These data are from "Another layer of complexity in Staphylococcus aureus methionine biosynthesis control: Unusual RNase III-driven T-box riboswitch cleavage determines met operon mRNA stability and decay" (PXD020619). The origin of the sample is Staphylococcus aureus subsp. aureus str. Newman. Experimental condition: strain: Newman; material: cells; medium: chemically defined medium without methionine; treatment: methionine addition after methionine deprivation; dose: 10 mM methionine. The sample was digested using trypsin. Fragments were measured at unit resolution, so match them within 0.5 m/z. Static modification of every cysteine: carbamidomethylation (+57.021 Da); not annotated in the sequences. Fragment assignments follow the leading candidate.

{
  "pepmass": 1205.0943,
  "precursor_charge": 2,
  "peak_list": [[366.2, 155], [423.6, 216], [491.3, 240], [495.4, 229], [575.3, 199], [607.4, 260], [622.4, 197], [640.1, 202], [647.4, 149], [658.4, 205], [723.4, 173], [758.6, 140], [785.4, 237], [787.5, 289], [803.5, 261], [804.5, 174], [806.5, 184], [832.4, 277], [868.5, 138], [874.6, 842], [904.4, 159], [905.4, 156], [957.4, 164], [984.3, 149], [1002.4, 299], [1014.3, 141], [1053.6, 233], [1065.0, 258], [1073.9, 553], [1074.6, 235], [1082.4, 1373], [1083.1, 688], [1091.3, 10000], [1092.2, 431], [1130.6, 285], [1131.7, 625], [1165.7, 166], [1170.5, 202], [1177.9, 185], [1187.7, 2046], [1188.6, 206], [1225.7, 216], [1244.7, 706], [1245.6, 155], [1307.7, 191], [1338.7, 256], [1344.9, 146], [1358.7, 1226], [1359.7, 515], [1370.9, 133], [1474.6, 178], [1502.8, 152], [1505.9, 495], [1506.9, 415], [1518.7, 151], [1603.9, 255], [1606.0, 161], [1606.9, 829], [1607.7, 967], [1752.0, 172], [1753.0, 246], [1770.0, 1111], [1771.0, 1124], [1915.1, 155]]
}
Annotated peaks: 495.4 (y4); 607.4 (y5-NH3); 622.4 (b6-H2O); 785.4 (b7-H2O); 787.5 (y6); 803.5 (b7); 804.5 (b7 13C); 874.6 (y7); 1082.4 (y18-H2O++); 1091.3 (y18++); 1130.6 (y9); 1131.7 (y19-H2O++); 1244.7 (y10); 1245.6 (y10 13C); 1358.7 (y11); 1359.7 (y11 13C); 1505.9 (y12); 1506.9 (y12 13C); 1518.7 (b13-NH3); 1606.9 (y13); 1607.7 (y13 13C); 1753.0 (y14-NH3); 1770.0 (y14); 1771.0 (y14 13C)
Suggested sequence: EVPNSIYTFNNQQSYENLIK[+8.0142], 99%
Mods: a heavy SILAC label on K20
Molecular formula: C101[13C]6H161N25[15N]2O36
Monoisotopic mass: 2408.1740 Da
Share of listed intensity explained: 68%
Backbone bonds with an ion: 10 of 19
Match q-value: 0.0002
Source protein: Uncharacterized protein (NWMN_2036, A0A0H3K9T3)
Residues: 78-97
Order not shown by the fragments: E1-V2, P3-I6, Y15-E16, N17-K20